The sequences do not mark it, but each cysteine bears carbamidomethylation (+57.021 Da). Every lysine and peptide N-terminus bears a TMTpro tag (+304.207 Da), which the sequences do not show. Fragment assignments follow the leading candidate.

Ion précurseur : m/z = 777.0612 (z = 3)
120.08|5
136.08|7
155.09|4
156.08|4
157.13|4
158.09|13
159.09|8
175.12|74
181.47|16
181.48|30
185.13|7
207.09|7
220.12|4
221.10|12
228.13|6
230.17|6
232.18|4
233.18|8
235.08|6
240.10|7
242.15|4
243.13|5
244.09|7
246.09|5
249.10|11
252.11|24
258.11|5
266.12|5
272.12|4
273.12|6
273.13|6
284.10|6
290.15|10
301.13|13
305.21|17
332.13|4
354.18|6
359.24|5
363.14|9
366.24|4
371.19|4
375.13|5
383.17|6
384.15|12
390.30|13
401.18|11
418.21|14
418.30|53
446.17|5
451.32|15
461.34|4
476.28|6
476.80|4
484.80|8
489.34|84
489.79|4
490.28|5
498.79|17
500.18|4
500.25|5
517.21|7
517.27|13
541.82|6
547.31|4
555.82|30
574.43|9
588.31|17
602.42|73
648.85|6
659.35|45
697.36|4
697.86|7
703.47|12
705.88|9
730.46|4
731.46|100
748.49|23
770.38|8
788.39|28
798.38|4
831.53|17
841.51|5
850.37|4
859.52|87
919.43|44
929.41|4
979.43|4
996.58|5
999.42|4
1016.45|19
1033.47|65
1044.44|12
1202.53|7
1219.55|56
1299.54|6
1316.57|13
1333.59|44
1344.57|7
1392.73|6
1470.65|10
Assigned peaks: {"int AL-CO": 157.13, "y1-NH3": 158.09, "immonium W": 159.09, "y1": 175.12, "int AL": 185.13, "int VQ": 228.13, "int EQ-H2O": 240.10, "int AAV": 242.15, "int LE": 243.13, "int QD": 244.09, "int NM": 246.09, "int HN": 252.11, "int EQ": 258.11, "int QH": 266.12, "int EAA": 272.12, "y2-NH3": 273.12, "int NW-CO": 273.13, "y2": 290.15, "int NW": 301.13, "whole tag": 305.21, "int MEA": 332.13, "int LEQ": 371.19, "int NME": 375.13, "a1": 390.30, "y3-NH3": 401.18, "y3": 418.21, "b1": 418.30, "int NMEA": 446.17, "a2": 461.34, "b2": 489.34, "b6-H2O++": 489.79, "b6-NH3++": 490.28, "b6++": 498.79, "y4-NH3": 500.25, "y4": 517.27, "b7-NH3++": 547.31, "b7++": 555.82, "a3": 574.43, "y5": 588.31, "b3": 602.42, "b8++": 648.85, "y6": 659.35, "b9-NH3++": 697.36, "a4": 703.47, "b9++": 705.88, "b4": 731.46, "y7-H2O": 770.38, "y7": 788.39, "a5": 831.53, "b5-H2O": 841.51, "b5": 859.52, "y8": 919.43, "b6": 996.58, "y9-NH3": 1016.45, "y9": 1033.47, "y10-NH3": 1202.53, "y10": 1219.55, "y11-NH3": 1316.57, "y11": 1333.59, "b9-H2O": 1392.73, "y12": 1470.65}
Top hit: LALEQHNWNMEAAVQDR
Confidence: 99%
Chemical formula: C94[13C]7H158N28[15N]2O31S | Intensity explained: 80% | Bond coverage: 16 of 16 | Protein match: FAS-associated factor 2 (Faf2, Q3TDN2) | Residues: 34-50 | Protein's organism: Mus musculus | Precursor neutral mass: 2328.162 Da

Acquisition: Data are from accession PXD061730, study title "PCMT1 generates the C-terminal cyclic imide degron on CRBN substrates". Species in the dataset: Homo sapiens and Mus musculus. Conditions of this sample: run type: fraction series; material: hippocampus; tmt channels: wild type and Crbn knockout mice (4 each); fraction: 7. Cleaved with trypsin. The spectra come from Orbitrap Eclipse, and fragmentation was by HCD.